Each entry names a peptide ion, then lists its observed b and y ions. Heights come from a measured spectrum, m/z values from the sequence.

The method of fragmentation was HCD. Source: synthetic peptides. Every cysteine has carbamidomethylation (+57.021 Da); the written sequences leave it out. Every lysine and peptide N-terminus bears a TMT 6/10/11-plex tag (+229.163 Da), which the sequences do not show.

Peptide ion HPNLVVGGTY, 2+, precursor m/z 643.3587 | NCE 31
182.081,225 y1
283.129,183 y2
367.229,493 b1
395.742,689 b5^2
397.172,28 y4
445.276,141 b6^2
473.787,113 b7^2
496.240,70 y5
502.298,84 b8^2
552.822,28 b9^2
578.325,169 b3
691.409,563 b4
790.477,999 b5
889.546,535 b6
946.567,183 b7
1003.589,253 b8
1104.636,42 b9

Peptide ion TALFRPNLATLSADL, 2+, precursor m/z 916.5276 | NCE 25
247.129,30 y2
318.166,10 y3
331.218,40 b1
402.255,30 b2
405.198,20 y4
515.339,30 b3
518.282,20 y5
571.848,10 b8^2
607.366,20 b9^2
619.330,20 y6
657.890,60 b10^2
662.407,20 b4
714.432,170 b11^2
757.948,230 b12^2
793.467,250 b13^2
818.509,40 b5
850.980,999 b14^2
917.494,130 y9
1014.547,20 y10
1170.648,10 y11
1213.725,20 b9
1314.773,20 b10
1317.716,20 y12
1427.857,30 b11
1430.800,20 y13
1501.837,20 y14

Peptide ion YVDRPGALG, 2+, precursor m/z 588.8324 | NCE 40
189.123,240 y2
382.219,320 b4^2
393.234,559 b1
414.235,460 y5
459.256,60 b6^2
492.302,460 b2
494.774,160 b7^2
551.316,70 b8^2
570.336,999 y6
607.329,849 b3
685.363,130 y7
784.431,300 y8
917.504,70 b6

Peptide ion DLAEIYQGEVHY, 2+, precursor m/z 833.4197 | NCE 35
182.081,10 y1
319.140,979 y2
345.197,280 b1
418.208,90 y3
458.281,200 b2
529.318,260 b3
547.251,10 y4
604.273,50 y5
658.361,999 b4
732.331,10 y6
742.883,30 b11^2
771.445,829 b5
895.394,20 y7
934.508,280 b6
1062.567,110 b7
1119.588,90 b8
1248.631,160 b9
1347.699,30 b10

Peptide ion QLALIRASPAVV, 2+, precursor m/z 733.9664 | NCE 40
118.086,20 y1
217.155,160 y2
288.192,10 y3
358.229,999 b1
385.245,160 y4
462.813,290 b6^2
471.313,410 b2
541.848,150 b8^2
542.350,699 b3
590.374,60 b9^2
625.893,430 b10^2
655.434,839 b4
675.427,150 b11^2
699.415,90 y7
768.518,350 b5
812.499,70 y8
924.619,10 b6
925.583,120 y9
995.656,10 b7
996.620,230 y10
1082.688,20 b8
1109.704,300 y11
1250.778,40 b10

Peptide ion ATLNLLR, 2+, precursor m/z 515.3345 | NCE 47
175.119,989 y1
288.203,100 y2
301.207,290 b1
401.287,60 y3
402.255,579 b2
515.330,669 y4
628.414,60 y5
629.382,999 b4
729.462,70 y6
742.466,110 b5

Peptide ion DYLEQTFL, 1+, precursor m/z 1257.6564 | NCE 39
279.170,10 y2
345.197,999 b1
508.260,579 b2
621.345,240 b3
750.387,200 b4
878.446,70 b5

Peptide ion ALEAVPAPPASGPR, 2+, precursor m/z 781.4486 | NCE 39
175.119,60 y1
272.172,80 y2
301.207,699 b1
329.193,80 y3
341.188,30 y7^2
414.291,360 b2
416.225,70 y4
487.262,20 y5
543.334,929 b3
584.315,60 y6
614.371,999 b4
681.368,250 y7
713.440,500 b5
752.405,50 y8
810.492,30 b6
849.458,779 y9
881.529,140 b7
948.526,110 y10
1019.563,170 y11
1148.606,90 y12
1261.690,70 y13
1387.778,20 b13

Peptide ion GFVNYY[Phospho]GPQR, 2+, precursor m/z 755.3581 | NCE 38
175.119,999 y1
287.192,659 b1
303.178,50 y2
400.230,240 y3
434.260,929 b2
457.252,300 y4
533.328,559 b3
647.371,779 b4
700.281,120 y5
810.435,470 b5
863.345,130 y6
977.388,180 y7
1053.464,170 b6
1076.456,140 y8
1110.486,220 b7
1223.525,70 y9
1335.597,220 b9

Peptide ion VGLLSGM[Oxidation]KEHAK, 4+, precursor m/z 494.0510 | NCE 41
292.690,220 y3^2
329.239,110 b1
357.211,30 y4^2
357.562,40 y5^3
376.276,490 y1
386.260,500 b2
425.581,10 y7^3
447.313,909 y2
454.592,10 y8^3
499.344,999 b3
509.630,20 b10^3
533.309,10 b11^3
535.840,120 y5^2
548.988,10 y11^3
584.372,260 y3
612.428,280 b4
630.891,40 b8^2
637.868,30 y7^2
681.384,40 y8^2
695.412,70 b9^2
699.460,70 b5
713.414,70 y4
737.926,10 y9^2
756.482,90 b6

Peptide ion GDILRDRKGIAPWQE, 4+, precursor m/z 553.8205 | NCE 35
148.060,400 y1
276.119,133 y2
402.219,999 b2
450.261,200 b6^2
528.331,133 b10^3
552.010,333 b11^3
559.251,67 y4
584.361,333 b12^3
604.354,866 y13^3
646.388,799 b13^3
657.380,67 y9^2
689.074,200 b14^3